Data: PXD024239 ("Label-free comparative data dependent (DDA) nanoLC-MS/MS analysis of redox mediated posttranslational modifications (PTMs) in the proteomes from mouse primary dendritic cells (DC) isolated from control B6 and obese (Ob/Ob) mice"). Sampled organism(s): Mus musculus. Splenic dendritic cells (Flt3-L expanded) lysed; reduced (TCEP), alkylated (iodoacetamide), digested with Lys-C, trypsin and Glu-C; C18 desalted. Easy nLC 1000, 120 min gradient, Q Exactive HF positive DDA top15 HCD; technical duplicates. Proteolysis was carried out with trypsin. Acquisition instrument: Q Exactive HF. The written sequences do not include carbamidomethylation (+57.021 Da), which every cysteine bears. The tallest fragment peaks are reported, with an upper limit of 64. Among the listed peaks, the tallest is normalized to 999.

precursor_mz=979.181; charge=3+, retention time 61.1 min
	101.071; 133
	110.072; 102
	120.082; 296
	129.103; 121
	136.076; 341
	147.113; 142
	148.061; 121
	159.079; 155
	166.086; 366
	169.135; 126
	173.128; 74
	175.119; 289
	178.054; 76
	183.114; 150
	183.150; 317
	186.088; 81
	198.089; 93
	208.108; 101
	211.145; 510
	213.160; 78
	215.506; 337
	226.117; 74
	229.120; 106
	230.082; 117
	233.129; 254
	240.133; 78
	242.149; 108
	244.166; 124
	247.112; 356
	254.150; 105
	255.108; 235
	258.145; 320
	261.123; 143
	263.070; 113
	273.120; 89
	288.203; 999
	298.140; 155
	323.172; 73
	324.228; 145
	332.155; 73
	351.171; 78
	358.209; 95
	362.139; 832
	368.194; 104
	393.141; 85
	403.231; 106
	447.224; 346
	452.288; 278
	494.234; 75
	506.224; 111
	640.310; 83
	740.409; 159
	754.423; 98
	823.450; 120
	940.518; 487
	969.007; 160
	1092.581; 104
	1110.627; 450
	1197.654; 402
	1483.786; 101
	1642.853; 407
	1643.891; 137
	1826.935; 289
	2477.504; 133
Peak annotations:
- y1, 175.119
- y2, 288.203
- y3, 403.231
- y6, 740.409
- y8, 940.518
- y10, 1110.627
- y11, 1197.654
- y15, 1642.853
- y17, 1826.935
- b3, 186.088
- b4, 273.120
- y18-18(2+), 969.007
- b4-18, 255.108
- b5-18, 368.194
- b8-18, 640.310
- b12-17, 1092.581
- a2, 101.071
- int GSL-18, 240.133
- int GSL, 258.145
- int PLL, 324.228
- int QPLL, 452.288
- imm(H), 110.072
- imm(Y), 136.076
Peptide matches:
1. AGGSLGSQPLLQPSPYGQSGISLSHLDLR, probability 90%
Molecular formula: C128H207N37O42
Calculated monoisotopic mass: 2934.5199 Da
Share of listed intensity explained: 45%
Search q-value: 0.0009
From protein: Signal transducer and transcription activator 6 (Stat6, P52633)
Residues: 804-832
Observed mass: 2934.521 Da
Cleavage: one end was not made by the enzyme
Residues whose order the peaks leave open: A1-G3, L5-Q12, P13-S14, P15-Q18, G20-I21, S22-L23, S24-L26